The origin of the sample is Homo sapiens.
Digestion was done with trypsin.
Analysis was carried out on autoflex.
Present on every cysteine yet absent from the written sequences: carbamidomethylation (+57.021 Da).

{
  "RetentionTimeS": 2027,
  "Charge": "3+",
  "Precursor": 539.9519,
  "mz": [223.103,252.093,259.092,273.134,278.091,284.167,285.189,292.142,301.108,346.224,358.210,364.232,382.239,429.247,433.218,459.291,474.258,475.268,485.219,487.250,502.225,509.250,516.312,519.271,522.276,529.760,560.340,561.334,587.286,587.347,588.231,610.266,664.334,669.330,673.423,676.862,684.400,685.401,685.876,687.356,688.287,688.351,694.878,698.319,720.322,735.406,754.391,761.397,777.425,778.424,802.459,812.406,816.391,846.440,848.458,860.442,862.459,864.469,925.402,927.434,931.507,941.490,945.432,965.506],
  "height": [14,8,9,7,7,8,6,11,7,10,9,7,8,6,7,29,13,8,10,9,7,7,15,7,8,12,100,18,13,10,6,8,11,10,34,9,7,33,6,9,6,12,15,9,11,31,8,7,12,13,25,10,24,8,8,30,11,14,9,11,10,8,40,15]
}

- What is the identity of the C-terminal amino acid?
  The residue is lysine (K).

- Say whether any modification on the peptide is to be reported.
  The answer is no.

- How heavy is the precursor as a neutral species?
  The value is 1616.834 Da, the product of (m/z − 1.00728) and 3.

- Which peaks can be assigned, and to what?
  358.210 is b3, 459.291 is y5, 529.760 is b9^2+, 560.340 is y6, 588.231 is internal PTMEE, 669.330 is b6-H2O, 673.423 is y7, 685.876 is y13-H2O^2+, 687.356 is b6, 694.878 is y13^2+, 802.459 is y8, 816.391 is b7, 931.507 is y9, 945.432 is b8

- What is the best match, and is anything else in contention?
  TQKPTMEEITAAAVK
Est. probability: 99%

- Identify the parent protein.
  Antigen peptide transporter 1 (TAP1, Q03518), residues 604 to 618.

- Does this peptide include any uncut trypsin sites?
  None present.